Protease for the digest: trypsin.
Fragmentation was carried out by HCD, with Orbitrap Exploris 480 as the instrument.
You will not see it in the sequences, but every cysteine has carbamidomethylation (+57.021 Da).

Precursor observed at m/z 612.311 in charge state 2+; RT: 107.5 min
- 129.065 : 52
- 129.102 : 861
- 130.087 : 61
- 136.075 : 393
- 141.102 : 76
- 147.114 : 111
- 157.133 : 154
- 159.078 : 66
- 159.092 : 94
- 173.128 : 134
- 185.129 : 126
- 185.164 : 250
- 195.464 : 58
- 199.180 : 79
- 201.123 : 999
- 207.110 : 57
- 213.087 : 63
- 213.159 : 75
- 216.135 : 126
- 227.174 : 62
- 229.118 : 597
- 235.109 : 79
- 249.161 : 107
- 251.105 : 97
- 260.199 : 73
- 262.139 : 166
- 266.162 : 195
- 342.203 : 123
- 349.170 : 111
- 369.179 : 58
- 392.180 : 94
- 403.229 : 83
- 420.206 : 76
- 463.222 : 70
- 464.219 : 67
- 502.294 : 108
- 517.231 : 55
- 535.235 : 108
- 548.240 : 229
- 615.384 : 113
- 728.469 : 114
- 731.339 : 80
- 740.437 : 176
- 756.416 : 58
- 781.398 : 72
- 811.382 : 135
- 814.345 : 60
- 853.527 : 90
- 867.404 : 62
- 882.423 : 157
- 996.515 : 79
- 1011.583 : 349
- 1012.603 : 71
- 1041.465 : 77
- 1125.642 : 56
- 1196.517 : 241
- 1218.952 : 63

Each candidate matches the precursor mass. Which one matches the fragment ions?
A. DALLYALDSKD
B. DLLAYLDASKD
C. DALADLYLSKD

Option B. Match counts for b and y ions: 3 for A, 8 for B and 2 for C.

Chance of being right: 99%
Ion assignments: imm. Y at 136.075, a2 at 201.123, b2 at 229.118, y2 at 262.139, b3 at 342.203, y3 at 349.170, int. YLD at 392.180, y4 at 420.206, y5-H2O at 517.231, y5 at 535.235, y7 at 811.382, y8 at 882.423